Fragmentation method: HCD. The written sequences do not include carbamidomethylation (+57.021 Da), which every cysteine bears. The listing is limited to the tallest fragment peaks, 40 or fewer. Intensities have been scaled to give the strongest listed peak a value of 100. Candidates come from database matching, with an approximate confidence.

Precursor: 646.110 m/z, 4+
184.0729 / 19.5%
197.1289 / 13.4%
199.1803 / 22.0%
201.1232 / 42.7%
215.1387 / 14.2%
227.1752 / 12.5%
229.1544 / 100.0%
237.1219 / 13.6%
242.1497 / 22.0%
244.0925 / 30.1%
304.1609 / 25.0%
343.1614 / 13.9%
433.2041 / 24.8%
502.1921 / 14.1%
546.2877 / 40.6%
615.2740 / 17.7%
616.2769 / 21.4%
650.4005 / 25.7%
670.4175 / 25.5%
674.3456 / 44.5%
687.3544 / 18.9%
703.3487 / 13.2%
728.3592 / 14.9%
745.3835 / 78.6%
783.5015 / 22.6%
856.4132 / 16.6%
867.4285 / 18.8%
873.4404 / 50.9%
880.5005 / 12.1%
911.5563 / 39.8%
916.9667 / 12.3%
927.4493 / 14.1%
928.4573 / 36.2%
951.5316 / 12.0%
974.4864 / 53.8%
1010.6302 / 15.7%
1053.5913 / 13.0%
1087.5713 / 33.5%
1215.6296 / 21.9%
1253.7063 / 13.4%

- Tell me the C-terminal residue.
  R = arginine.

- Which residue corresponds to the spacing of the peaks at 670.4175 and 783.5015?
  The residue mass of leucine or isoleucine (L/I) is 113.0841, which matches the gap of 113.0840.

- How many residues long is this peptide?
  23 residues long.

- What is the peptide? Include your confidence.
  1. SLLDKIIGAVDQIQLTQAQLEER (99%)

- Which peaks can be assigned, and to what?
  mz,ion
197.1289,internal LT-18
199.1803,internal LL-28
201.1232,b2
215.1387,internal LT
227.1752,internal LL
242.1497,internal QI
244.0925,internal DQ
304.1609,y2
343.1614,internal VDQ
433.2041,y3
546.2877,y4
670.4175,b6
674.3456,y5
728.3592,y6-17
745.3835,y6
783.5015,b7
856.4132,y7-17
873.4404,y7
911.5563,b9
974.4864,y8
1010.6302,b10
1087.5713,y9
1215.6296,y10
1253.7063,b12

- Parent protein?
  Caveolae-associated protein 1 (CAVIN1, Q6NZI2), residues 56 to 78.

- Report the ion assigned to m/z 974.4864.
  The peak at m/z 974.4864 is the ion y8, which here means the last 8 residues (TQAQLEER), charge 1+.

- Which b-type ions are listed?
  b2, b6, b7, b9, b10 and b12.

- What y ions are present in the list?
  y2, y3, y4, y5, y6, y7, y8, y9 and y10.